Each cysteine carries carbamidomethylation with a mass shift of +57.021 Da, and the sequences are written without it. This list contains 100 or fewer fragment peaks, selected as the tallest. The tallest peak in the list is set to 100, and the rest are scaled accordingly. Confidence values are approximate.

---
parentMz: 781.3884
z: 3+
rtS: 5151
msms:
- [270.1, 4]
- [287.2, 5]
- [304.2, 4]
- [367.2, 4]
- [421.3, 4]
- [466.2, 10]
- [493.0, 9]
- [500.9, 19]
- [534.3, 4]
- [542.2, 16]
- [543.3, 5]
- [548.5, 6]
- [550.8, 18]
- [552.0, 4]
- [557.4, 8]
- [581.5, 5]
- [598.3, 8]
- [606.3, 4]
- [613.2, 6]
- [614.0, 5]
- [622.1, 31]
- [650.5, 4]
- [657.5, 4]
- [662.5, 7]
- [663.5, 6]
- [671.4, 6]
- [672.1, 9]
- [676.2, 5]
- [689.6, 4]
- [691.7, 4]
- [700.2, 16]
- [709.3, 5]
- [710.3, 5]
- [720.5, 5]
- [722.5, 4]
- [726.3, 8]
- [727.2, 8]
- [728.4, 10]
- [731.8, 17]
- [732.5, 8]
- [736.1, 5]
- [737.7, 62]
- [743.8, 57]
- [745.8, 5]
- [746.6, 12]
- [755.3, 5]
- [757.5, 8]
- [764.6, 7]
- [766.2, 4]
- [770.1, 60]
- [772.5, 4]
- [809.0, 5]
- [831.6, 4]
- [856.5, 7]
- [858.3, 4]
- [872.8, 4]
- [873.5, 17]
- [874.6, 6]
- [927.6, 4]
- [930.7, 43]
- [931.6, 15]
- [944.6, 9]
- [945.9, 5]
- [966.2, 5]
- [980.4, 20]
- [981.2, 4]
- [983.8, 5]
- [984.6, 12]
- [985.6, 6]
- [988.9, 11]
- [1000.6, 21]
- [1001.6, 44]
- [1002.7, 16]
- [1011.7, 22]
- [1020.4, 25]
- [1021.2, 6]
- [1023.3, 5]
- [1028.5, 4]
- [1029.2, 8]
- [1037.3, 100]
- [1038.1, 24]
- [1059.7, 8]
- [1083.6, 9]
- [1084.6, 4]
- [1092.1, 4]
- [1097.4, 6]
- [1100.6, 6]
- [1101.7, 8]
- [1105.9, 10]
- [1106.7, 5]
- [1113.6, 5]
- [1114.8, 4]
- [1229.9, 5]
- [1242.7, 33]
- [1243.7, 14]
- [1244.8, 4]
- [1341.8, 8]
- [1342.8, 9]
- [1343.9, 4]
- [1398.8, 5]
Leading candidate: FRPINENELEVGAFKDVNHN, 99%
PTMs: none
Formula: C103H156N30O33
Precursor mass error: -0.7 ppm
Explained intensity: 56%
Cleavages seen: 14 of 19
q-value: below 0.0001
Residues whose order the peaks leave open: F1-R2, P3-E6, N7-E8
Interpreted peaks:
y(2): 270.1
y(5): 598.3
y(6): 726.3
y(7): 873.5
y(8): 944.6
y(9): 1001.6
y(10): 1100.6
y(10)++: 550.8
y(12): 1342.8
y(12)++: 672.1
y(18)++: 1020.4
b(2): 304.2
b(6): 757.5
b(8): 1000.6
b(8)++: 500.9
b(9): 1113.6
b(10): 1242.7
b(10)++: 622.1
b(11): 1341.8
b(11)++: 671.4
b(12): 1398.8
b(12)++: 700.2
b(14)++: 809.0
b(16)++: 930.7
b(17)++: 980.4
b(18)++: 1037.3
b(19)++: 1105.9
b(19)+++: 737.7
y(4)-NH3: 466.2
y(7)-NH3: 856.5
y(9)-NH3: 984.6
y(10)-NH3: 1083.6
b(2)-NH3: 287.2
y(7) 13C: 874.6
y(9)-NH3 13C: 985.6
y(9) 13C: 1002.7
y(10)-NH3 13C: 1084.6
b(10) 13C: 1243.7
y(12) 13C: 1343.9

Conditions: Sample organism: Staphylococcus aureus subsp. aureus str. Newman. Digestion enzyme: trypsin. Precursors were fragmented using CID. Fragments were measured at unit resolution, so match them within 0.5 m/z.